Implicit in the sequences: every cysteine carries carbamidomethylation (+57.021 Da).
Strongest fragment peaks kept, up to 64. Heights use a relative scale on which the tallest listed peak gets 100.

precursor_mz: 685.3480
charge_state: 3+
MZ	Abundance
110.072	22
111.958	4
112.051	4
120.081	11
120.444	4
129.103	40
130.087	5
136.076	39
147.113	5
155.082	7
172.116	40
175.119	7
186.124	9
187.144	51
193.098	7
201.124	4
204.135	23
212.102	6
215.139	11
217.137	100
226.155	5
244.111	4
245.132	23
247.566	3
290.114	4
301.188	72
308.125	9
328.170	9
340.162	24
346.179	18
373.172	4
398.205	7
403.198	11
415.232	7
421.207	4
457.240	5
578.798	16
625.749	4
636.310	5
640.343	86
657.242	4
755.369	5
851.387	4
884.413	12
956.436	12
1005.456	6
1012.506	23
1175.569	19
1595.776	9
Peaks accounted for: 129.103 y1-18 | 130.087 y1-17 | 136.076 Imm-Y | 147.113 y1 | 155.082 int(PG) | 186.124 y2-18 | 187.144 int(LT-28) | 201.124 int(SI) | 204.135 y2 | 212.102 int(NP) | 215.139 int(LT) | 217.137 a2 | 245.132 b2 | 290.114 int(GYS-18) | 301.188 y3 | 308.125 int(GYS) | 328.170 b3-18 | 340.162 int(PQN) | 346.179 b3 | 373.172 int(KED) | 398.205 y4-17 | 403.198 int(YKE-18) | 415.232 y4 | 421.207 int(YKE) | 640.343 y6 | 755.369 y7 | 884.413 y8 | 1012.506 y9 | 1175.569 y10 | 1595.776 y14
Match: MLTIGYSIYKEDPQNPGK [very high]
Mods: none
Formula: C92H144N22O29S
Precursor neutral mass: 2053.022 Da
Residues whose order the peaks leave open: M1-L2, G5-I8, P13-Q14

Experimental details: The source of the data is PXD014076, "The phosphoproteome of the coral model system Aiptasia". Origin (species): Exaiptasia diaphana. Sample conditions: material: whole anemones; extract: TiO2 phosphopeptide enrichment after high pH fractionation. Proteolysis: trypsin. Fragment peaks have been charge-reduced to 1+ wherever their charge could be determined.